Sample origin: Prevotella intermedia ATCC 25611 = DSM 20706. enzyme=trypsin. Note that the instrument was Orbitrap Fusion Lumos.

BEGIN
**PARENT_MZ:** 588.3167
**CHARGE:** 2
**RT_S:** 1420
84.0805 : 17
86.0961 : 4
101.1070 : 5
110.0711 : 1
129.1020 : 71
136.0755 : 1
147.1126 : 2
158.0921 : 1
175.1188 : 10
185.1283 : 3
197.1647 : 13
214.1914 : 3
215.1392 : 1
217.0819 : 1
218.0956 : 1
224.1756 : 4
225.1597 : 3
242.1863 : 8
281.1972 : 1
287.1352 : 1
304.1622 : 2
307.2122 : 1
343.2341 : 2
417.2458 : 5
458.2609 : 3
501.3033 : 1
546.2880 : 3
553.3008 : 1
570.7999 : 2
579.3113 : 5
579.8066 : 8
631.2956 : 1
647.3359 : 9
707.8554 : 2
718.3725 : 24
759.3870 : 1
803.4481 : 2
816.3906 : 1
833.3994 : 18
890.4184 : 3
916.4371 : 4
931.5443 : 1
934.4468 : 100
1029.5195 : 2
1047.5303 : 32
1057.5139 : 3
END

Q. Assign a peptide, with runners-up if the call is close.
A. KITDATEIER - 0.99

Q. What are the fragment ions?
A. 84.0805 immonium K-NH3, 86.0961 immonium L/I, 101.1070 a1, 158.0921 y1-NH3, 175.1188 y1, 214.1914 a2, 215.1392 int IT, 217.0819 int TD, 224.1756 b2-H2O, 225.1597 b2-NH3, 242.1863 b2, 287.1352 y2-NH3, 304.1622 y2, 343.2341 b3, 417.2458 y3, 458.2609 b4, 546.2880 y4, 579.3113 p-H2O++, 579.8066 p-NH3++, 647.3359 y5, 718.3725 y6, 759.3870 b7, 833.3994 y7, 916.4371 y8-H2O, 934.4468 y8, 1029.5195 y9-H2O, 1047.5303 y9

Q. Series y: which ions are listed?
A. y1, y2, y3, y4, y5, y6, y7, y8 and y9.

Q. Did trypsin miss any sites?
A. Number missed: 1, directly after K1.

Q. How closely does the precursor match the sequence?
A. The error is -0.4 ppm, given a calculated m/z of 588.3170.

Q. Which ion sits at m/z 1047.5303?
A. The peak at m/z 1047.5303 is y9: the last 9 residues (ITDATEIER), charge 1+.